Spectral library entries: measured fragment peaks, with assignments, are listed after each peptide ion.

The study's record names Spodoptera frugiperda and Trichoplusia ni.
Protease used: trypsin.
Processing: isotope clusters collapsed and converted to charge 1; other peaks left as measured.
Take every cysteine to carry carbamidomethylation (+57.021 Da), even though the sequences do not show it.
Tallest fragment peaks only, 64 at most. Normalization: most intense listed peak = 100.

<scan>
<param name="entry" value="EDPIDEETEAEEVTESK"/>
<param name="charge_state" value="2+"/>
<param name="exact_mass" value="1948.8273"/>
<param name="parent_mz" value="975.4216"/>
<moz>110.071 116.071 129.102 130.086 147.113 175.119 181.060 183.149 199.071 201.087 211.144 213.087 216.134 217.082 227.066 229.118 231.097 234.145 239.106 241.082 245.076 259.092 313.136 324.119 326.171 330.130 342.129 345.176 363.187 374.118 383.193 409.208 427.218 437.203 441.205 455.214 457.157 464.235 542.208 552.229 560.219 563.303 570.238 584.255 586.201 641.274 659.284 692.345 699.279 814.345 821.387 892.427 911.472 1014.419 1021.468 1122.514 1233.540 1251.557 1362.586 1380.598 1477.622 1478.614 1495.626 1705.761</moz>
<ab>5 12 14 6 11 9 5 100 7 5 27 8 6 7 9 4 7 37 11 4 36 9 5 33 91 7 27 11 11 10 4 18 13 10 5 26 4 51 7 11 6 23 6 14 5 5 4 19 10 4 17 34 54 4 20 37 7 26 7 19 5 6 45 15</ab>
<ann>"" "" "y1-H2O" "y1-NH3" "y1" "" "" "int PI-CO" "" "int EA" "int PI" "int DP" "y2-H2O" "a2" "b2-H2O" "int ID" "int ET" "y2" "" "int EE-H2O" "b2" "int EE" "" "b3-H2O" "int DPI" "int EAE" "b3" "y3-H2O" "y3" "int DEE" "" "" "a4" "b4-H2O" "" "b4" "" "y4" "" "b5-H2O" "" "y5" "b5" "int PIDEE" "" "" "" "y6" "b6" "" "y7" "y8" "" "" "y9" "y10" "y11-H2O" "y11" "y12-H2O" "y12" "y13-H2O" "y13-H2O isotope" "y13" "y15"</ann>
</scan>
Estimated confidence: 99%

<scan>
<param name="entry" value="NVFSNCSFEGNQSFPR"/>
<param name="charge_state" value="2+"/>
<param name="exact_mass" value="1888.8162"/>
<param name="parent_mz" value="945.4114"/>
<moz>110.072 120.081 136.076 141.102 157.134 167.081 169.097 175.119 182.081 185.092 185.128 186.124 214.119 216.098 226.082 227.066 235.107 240.098 242.150 244.093 255.145 272.172 276.103 292.129 293.112 310.138 313.187 314.150 357.177 361.187 363.177 407.203 419.240 420.188 428.215 476.262 506.272 547.301 634.331 694.334 748.375 759.371 805.395 807.414 822.392 842.416 878.452 906.416 916.423 934.436 950.449 961.488 1025.493 1067.526 1081.507 1131.525 1153.547 1168.538 1328.568 1398.683 1442.611 1462.679 1529.642 1676.716</moz>
<ab>10 50 7 7 53 7 11 14 9 9 28 100 54 7 13 19 7 8 7 57 10 53 6 18 14 6 10 8 13 22 9 7 13 8 14 11 18 11 10 17 8 7 50 15 6 8 12 8 7 36 9 6 8 16 29 19 11 45 28 19 20 18 39 19</ab>
<ann>"" "F immonium" "" "" "" "" "" "y1" "" "" "" "a2" "b2" "int QS" "" "" "int FS" "" "" "" "y2-NH3" "y2" "" "" "" "" "" "" "" "b3" "" "" "y3" "" "" "" "y4" "" "y5" "" "y6" "" "y7" "" "" "" "" "" "y8-H2O" "y8" "" "" "" "" "y9" "" "" "y10" "y11" "" "y12" "" "y13" "y14"</ann>
</scan>
Estimated confidence: 99%